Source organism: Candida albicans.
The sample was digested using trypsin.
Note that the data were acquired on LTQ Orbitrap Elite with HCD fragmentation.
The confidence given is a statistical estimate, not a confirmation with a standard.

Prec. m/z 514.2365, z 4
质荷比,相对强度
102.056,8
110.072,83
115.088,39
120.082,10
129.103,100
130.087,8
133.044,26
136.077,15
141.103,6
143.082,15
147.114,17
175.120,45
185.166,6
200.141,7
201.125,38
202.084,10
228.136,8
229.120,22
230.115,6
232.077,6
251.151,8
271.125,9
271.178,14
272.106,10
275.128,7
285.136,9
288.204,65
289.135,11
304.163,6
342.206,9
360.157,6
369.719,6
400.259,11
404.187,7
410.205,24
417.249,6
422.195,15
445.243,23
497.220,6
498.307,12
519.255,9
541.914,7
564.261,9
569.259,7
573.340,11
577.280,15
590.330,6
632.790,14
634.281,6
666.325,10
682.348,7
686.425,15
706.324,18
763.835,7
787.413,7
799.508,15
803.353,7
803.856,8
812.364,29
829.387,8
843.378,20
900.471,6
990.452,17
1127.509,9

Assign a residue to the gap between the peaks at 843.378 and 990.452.
The step is 147.074; phenylalanine (F) has residue mass 147.068 and matches it.

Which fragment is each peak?
y1+ (175.120) | y2+ (304.163) | y3+ (417.249) | y4+ (577.280) | y5+ (706.324) | y6+ (843.378) | y6++ (422.195) | y7+ (990.452) | y8+ (1127.509) | y8++ (564.261) | y9++ (632.790) | y11++ (763.835) | y12++ (812.364) | y12+++ (541.914) | b2+ (143.082) | y12-H2O++ (803.353) | y12-NH3++ (803.856) | a2+ (115.088) | int. PFD (360.157) | int. PFDH (497.220) | int. PFDHH (634.281) | immonium E (102.056) | immonium H (110.072) | immonium F (120.082) | immonium C(cam) (133.044)

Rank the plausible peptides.
AAC(cam)KPFDHHFHEC(cam)IER (99%)

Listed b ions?
b2.

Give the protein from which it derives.
Cytochrome b-c1 complex subunit 6, mitochondrial (QCR6, A0A1D8PJT8), residues 77 to 92.

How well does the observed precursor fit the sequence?
The theoretical value, m/z 514.2334, yields a relative error of +5.9 ppm.

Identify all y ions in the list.
y1, y2, y3, y4, y5, y6, y7, y8, y9, y11 and y12.